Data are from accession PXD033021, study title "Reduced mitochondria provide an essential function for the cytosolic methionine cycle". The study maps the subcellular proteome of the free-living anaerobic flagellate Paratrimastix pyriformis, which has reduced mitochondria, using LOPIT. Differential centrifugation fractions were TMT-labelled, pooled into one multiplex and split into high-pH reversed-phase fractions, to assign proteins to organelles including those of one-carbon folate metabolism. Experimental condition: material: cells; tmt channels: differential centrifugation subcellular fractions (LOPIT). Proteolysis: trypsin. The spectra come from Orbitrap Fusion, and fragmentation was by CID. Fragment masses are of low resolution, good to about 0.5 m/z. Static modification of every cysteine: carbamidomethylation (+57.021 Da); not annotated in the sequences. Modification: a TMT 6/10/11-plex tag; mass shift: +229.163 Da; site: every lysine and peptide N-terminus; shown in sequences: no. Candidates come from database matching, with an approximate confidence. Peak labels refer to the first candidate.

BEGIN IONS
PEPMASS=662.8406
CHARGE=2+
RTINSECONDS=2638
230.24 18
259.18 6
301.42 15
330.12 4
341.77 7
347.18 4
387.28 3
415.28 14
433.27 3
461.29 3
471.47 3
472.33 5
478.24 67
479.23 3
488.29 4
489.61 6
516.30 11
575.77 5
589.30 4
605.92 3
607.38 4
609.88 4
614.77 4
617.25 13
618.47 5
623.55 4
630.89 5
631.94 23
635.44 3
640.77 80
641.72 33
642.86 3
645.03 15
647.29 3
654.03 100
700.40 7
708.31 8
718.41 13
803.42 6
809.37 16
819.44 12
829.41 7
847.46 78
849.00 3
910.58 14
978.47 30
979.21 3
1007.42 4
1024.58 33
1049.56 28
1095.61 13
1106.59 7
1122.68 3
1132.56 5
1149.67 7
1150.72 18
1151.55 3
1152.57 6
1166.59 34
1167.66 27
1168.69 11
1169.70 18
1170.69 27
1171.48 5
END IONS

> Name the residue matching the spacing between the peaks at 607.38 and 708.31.
Observed 100.93, residue mass 101.05, matched to threonine (T).

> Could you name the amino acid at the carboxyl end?
R, arginine.

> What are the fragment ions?
654.03: p-H2O++
847.46: b6
478.24: y4
1024.58: y9
978.47: b7
1049.56: b8
1150.72: b9
809.37: y7
301.42: b1
910.58: y8
415.28: b2
617.25: b4
718.41: b5
819.44: a6
516.30: b3
708.31: y6
829.41: b6-H2O
700.40: b5-H2O
259.18: y2-NH3
1132.56: b9-H2O
607.38: y5
330.12: y3-NH3
1007.42: y9-NH3
488.29: a3
347.18: y3
461.29: y4-NH3
387.28: a2
479.23: y4 13C
1151.55: b9 13C
1122.68: a9

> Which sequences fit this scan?
1. ANTTTEMATR (confidence 99%)

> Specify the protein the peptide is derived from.
Multidrug resistance-associated protein (PAPYR_4396, A0ABQ8UQM7), residues 469 to 478.

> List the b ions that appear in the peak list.
b1, b2, b3, b4, b5, b6, b7, b8 and b9.

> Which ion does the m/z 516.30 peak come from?
The ion observed at m/z 516.30 is b3. It represents the first 3 residues (ANT), charge 1+.

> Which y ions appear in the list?
y3, y4, y5, y6, y7, y8 and y9.